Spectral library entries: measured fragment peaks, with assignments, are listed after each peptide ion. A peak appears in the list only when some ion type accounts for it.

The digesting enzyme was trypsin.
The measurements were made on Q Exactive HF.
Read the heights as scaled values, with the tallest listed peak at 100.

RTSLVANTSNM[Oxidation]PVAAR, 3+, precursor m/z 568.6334
175.119 42 y1+
422.235 15 b8++
458.272 27 b4+
513.316 100 y5+
557.346 32 b5+
628.376 30 b6+
660.358 26 y6+
742.424 38 b7+
774.400 26 y7+
962.469 55 y9+
Estimated confidence: 0.99